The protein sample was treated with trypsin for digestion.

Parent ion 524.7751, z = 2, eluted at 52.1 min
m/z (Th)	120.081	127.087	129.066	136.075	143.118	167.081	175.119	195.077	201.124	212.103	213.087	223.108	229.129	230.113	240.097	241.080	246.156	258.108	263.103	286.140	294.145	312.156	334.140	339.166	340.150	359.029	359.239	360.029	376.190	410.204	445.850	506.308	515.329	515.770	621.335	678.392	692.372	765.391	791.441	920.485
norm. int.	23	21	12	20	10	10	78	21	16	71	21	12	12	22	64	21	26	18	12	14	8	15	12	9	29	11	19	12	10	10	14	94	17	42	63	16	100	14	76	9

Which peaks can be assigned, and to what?
692.372 y(6), 506.308 y(4), 175.119 y(1), 791.441 y(7), 240.097 b(2)-H2O, 621.335 y(5), 515.770 precursor-H2O²⁺, 340.150 b(3)-NH3, 246.156 y(2), 120.081 imm F, 230.113 a(2), 241.080 b(2)-NH3, 359.239 y(3), 258.108 b(2), 286.140 internal VAD, 263.103 internal DF, 229.129 y(2)-NH3, 334.140 internal ADF, 410.204 b(4)-H2O, 339.166 b(3)-H2O, 920.485 y(8)

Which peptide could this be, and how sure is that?
QEVADFIAR (confident, 99%)

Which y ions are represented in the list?
y1, y2, y3, y4, y5, y6, y7 and y8.

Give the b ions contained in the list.
b2.

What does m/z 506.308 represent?
The signal at m/z 506.308 corresponds to y(4), namely the last 4 residues (FIAR), charge 1+.

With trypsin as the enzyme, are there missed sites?
Count: 0.